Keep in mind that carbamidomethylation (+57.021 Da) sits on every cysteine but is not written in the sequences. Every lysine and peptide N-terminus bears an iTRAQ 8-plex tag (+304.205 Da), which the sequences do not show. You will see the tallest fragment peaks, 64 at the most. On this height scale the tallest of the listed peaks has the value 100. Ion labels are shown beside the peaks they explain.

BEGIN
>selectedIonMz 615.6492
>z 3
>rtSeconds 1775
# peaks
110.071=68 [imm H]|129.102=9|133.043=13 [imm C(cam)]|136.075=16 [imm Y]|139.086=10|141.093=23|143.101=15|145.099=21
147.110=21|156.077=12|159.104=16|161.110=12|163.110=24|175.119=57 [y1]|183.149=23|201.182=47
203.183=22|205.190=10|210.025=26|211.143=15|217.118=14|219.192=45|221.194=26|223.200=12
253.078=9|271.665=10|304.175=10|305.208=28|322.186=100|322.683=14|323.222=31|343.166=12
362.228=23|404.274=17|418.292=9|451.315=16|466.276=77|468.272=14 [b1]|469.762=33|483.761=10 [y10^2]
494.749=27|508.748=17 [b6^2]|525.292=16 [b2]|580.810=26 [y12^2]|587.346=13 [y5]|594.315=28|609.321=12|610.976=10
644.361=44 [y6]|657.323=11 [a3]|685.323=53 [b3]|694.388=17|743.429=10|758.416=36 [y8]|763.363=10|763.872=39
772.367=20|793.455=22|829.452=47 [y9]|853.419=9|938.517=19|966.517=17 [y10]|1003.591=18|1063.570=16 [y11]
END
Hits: {"YGCPPHAGGGIGLER": "99%"}
Mods: only the fixed ones
Theoretical neutral mass: 1843.9306 Da
Explained intensity: 32%
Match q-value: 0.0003
Neutral mass: 1843.926 Da
Residues the ladder does not order: I11-E14

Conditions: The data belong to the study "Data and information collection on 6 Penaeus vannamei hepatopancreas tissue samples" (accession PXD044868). The sample was taken from Penaeus vannamei. Proteins were cut into peptides with trypsin. For these measurements the instrument was Q Exactive HF.